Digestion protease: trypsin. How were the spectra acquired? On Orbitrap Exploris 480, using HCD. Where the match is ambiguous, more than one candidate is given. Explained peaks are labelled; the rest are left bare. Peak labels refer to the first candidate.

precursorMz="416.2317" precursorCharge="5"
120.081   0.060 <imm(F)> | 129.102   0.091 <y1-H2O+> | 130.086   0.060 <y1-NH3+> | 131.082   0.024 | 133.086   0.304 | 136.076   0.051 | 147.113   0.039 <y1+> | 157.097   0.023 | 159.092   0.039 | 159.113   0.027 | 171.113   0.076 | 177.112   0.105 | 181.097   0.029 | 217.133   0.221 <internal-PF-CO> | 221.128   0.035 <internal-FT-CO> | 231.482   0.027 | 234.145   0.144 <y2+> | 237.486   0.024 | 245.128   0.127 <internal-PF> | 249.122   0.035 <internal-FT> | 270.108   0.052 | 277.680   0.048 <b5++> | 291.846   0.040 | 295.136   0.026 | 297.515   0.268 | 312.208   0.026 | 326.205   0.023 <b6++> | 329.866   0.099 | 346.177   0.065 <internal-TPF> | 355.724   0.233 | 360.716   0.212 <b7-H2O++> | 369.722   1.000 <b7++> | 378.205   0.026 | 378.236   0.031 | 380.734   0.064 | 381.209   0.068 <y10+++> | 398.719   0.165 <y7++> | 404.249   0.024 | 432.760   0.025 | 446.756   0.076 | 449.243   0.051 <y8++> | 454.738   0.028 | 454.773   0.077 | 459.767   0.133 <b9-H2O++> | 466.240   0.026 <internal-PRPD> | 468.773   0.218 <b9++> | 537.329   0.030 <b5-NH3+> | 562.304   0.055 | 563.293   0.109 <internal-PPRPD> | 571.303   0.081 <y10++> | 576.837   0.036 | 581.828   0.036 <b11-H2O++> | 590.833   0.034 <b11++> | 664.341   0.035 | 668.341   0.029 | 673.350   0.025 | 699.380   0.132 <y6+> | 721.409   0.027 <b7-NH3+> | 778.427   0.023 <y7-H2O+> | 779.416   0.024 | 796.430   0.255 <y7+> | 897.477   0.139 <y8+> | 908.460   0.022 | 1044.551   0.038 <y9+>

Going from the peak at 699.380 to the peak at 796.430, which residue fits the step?
That is a gap of 97.050, so it matches proline (P) (residue mass 97.053).

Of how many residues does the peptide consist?
19 residues long.

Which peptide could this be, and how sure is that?
GRRALPSPTPFTPPRPDSK
Estimated probability: 0.99